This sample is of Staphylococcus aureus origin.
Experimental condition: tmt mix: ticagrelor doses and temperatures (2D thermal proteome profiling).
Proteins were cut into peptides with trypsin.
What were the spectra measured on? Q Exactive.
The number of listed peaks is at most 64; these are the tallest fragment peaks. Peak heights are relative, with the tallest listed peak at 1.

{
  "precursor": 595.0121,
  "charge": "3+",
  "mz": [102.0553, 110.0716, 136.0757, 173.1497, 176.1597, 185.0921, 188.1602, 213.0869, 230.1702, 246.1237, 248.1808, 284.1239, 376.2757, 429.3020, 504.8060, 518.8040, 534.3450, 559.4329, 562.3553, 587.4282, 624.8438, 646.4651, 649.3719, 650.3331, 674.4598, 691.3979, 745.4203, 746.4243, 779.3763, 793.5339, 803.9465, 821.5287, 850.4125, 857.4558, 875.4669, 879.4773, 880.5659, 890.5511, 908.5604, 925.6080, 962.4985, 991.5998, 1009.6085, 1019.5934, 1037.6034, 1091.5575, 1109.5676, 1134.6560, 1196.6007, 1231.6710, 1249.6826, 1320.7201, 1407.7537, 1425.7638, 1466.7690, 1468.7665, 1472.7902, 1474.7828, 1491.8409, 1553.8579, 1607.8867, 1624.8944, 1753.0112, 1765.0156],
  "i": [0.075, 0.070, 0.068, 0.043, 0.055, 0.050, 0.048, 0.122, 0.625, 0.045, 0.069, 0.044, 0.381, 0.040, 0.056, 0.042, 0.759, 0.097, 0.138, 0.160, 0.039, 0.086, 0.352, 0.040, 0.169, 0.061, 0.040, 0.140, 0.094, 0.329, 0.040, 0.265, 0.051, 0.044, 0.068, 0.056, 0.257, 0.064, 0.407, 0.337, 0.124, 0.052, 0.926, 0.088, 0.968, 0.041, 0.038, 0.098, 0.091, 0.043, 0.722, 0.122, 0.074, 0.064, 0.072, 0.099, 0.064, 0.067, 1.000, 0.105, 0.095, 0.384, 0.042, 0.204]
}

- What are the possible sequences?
  [+229.1629]-K[+229.1629]SFSEPDASK[+229.1629]
Estimated confidence: very strong, 99%

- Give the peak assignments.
  E immonium = 102.0553; internal PD-CO = 185.0921; internal PD = 213.0869; tag ion = 230.1702; internal PDA = 284.1239; y1 = 376.2757; y3 = 534.3450; a1 = 559.4329; b1 = 587.4282; a2 = 646.4651; y4 = 649.3719; b2 = 674.4598; y5 = 746.4243; a3 = 793.5339; b3 = 821.5287; y6-H2O = 857.4558; y6 = 875.4669; a4 = 880.5659; b4-H2O = 890.5511; b4 = 908.5604; y7 = 962.4985; a5 = 1009.6085; b5-H2O = 1019.5934; b5 = 1037.6034; y8-H2O = 1091.5575; y8 = 1109.5676; b6 = 1134.6560; y9 = 1196.6007; b7-H2O = 1231.6710; b7 = 1249.6826; b8 = 1320.7201; b9 = 1407.7537

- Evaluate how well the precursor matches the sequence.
  Theoretical m/z 595.0117; mass error +0.7 ppm.